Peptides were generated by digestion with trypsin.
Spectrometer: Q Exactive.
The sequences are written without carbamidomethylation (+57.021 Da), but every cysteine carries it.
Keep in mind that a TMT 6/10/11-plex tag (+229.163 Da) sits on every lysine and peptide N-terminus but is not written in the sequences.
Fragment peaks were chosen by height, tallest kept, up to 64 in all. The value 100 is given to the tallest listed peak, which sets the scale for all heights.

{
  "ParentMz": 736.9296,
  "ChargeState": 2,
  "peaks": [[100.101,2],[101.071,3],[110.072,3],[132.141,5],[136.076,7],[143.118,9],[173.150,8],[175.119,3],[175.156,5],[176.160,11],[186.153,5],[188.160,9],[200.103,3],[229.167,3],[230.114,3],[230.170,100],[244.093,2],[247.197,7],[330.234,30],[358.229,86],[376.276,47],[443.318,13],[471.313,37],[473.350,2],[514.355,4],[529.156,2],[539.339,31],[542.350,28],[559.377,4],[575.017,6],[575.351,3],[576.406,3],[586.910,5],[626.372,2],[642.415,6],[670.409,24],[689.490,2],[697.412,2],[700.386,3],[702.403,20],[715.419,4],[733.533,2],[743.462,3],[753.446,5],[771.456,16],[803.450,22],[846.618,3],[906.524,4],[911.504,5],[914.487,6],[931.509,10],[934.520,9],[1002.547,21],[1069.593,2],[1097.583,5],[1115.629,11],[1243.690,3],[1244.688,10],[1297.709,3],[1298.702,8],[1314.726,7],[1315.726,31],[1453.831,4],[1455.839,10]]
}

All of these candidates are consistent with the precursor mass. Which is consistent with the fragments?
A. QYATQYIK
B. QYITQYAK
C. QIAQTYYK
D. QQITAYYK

C. Ion types: b and y; matched: 4 for A, 4 for B, 14 for C and 8 for D.

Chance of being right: 0.99
Ion assignments: 101.071 Imm-Q, 136.076 Imm-Y, 200.103 int. AQ, 230.114 int. QT, 230.170 intact tag, 330.234 a1, 358.229 b1, 376.276 y1, 443.318 a2, 471.313 b2, 514.355 a3, 539.339 y2, 542.350 b3, 642.415 a4, 670.409 b4, 702.403 y3, 743.462 a5, 753.446 b5-H2O, 771.456 b5, 803.450 y4, 906.524 a6, 914.487 y5-NH3, 931.509 y5, 934.520 b6, 1002.547 y6, 1069.593 a7, 1097.583 b7, 1115.629 y7